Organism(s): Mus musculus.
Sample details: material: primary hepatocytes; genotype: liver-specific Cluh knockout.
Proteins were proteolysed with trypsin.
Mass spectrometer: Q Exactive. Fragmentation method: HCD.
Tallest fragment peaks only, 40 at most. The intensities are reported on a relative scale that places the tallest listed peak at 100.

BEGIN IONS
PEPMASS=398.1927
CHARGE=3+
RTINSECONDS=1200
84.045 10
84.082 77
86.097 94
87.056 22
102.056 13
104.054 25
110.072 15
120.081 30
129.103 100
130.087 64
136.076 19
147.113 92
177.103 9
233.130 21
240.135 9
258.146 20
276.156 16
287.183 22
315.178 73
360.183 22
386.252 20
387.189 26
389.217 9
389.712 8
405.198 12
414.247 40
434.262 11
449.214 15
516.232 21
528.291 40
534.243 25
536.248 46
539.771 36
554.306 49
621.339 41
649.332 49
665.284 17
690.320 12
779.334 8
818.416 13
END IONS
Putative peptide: RSAVNMEEEK, firm
Modifications: none
Monoisotopic mass: 1191.5554 Da
Error: +0.7 ppm
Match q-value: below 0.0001
Protein match: Alpha-mannosidase 2 (Man2a1, P27046)
Residues: 988-997
Measured neutral mass: 1191.556 Da
Residues whose order the peaks leave open: R1-A3
Identified fragments: 147.11 y(1), 276.16 y(2), 405.20 y(3), 534.24 y(4), 665.28 y(5), 779.33 y(6), 315.18 b(3), 414.25 b(4), 528.29 b(5), 129.10 y(1)-H2O, 130.09 y(1)-NH3, 258.15 y(2)-H2O, 387.19 y(3)-H2O, 516.23 y(4)-H2O, 287.18 a(3), 386.25 a(4), 84.05 imm(E-H2O), 84.08 imm(K-NH3), 87.06 imm(N), 102.06 imm(E), 104.05 imm(M)